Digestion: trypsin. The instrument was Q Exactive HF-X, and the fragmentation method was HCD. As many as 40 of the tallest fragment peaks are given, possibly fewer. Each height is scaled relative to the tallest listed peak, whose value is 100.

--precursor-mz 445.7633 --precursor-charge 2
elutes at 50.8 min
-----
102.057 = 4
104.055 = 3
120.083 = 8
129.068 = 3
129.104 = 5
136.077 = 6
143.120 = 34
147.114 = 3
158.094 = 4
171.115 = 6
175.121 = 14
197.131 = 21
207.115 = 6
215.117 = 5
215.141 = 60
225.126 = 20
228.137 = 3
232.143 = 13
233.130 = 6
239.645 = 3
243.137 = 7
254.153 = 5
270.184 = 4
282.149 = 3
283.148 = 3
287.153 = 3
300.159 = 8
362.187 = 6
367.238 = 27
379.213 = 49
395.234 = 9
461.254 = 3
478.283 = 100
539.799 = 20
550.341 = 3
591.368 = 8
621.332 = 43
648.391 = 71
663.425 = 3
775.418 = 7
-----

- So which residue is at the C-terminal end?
  R, arginine.

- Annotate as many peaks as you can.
  175.12 [y1 +R] | 232.14 [y2 +G] | 379.21 [y3 +F] | 478.28 [y4 +V] | 239.65 [y4(2+)] | 591.37 [y5 +I] | 648.39 [y6 +G] | 243.14 [b2 +EL] | 300.16 [b3 +G] | 158.09 [y1-NH3] | 215.12 [y2-NH3] | 362.19 [y3-NH3] | 461.25 [y4-NH3] | 225.13 [b2-H2O] | 282.15 [b3-H2O] | 395.23 [b4-H2O] | 102.06 [a1] | 215.14 [a2] | 143.12 [internal LG-CO] | 171.12 [internal LG] | 270.18 [internal GIV] | 120.08 [imm(F)]

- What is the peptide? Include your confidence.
  ELGIVFGR
Assignment confidence: 0.99